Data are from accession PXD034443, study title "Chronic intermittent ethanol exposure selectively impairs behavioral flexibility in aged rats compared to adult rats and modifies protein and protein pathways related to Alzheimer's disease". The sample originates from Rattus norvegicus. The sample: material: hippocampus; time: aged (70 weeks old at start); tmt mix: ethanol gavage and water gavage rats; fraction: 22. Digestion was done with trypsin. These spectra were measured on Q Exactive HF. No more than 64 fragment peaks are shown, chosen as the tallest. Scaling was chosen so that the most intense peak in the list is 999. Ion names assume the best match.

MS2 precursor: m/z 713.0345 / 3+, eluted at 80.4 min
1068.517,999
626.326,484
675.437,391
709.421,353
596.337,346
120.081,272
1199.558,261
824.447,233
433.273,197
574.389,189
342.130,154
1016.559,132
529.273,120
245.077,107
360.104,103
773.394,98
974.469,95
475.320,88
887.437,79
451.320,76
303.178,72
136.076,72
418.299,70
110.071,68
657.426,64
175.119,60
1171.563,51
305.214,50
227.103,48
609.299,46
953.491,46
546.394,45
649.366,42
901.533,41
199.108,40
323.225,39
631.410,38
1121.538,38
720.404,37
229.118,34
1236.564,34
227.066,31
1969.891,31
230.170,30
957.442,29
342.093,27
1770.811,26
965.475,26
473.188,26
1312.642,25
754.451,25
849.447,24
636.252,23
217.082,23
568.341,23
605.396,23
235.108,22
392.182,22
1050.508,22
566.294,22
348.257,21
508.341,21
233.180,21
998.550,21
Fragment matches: 175.12 [y1 +R], 303.18 [y2 +Q], 529.27 [y4 +PE], 626.33 [y5 +P], 773.39 [y6 +F], 887.44 [y7 +N], 974.47 [y8 +S], 1121.54 [y9 +F], 1236.56 [y10 +D], 418.30 [b1 +(tmtpro)-L], 475.32 [b2 +G], 574.39 [b3 +V], 675.44 [b4 +T], 901.53 [b6 +PE], 1016.56 [b7 +D], 609.30 [y5-NH3], 957.44 [y8-NH3], 657.43 [b4-H2O], 998.55 [b7-H2O], 546.39 [a3], 342.13 [PED internal], 120.08 [imm. F], 305.21 [intact tag]
Proposed peptide: (tmtpro)-LGVTPEDFSNFPPEQR - near certain
Molecular formula: C90[13C]7H146N22[15N]2O30 | Mass error: +0.2 ppm | Intensity explained: 42% | Protein match: Formin-binding protein 1 (Fnbp1, Q8R511) | Protein's organism: Rattus norvegicus | Observed mass: 2136.082 Da | Order taken from the database: P5-E6, P13-E14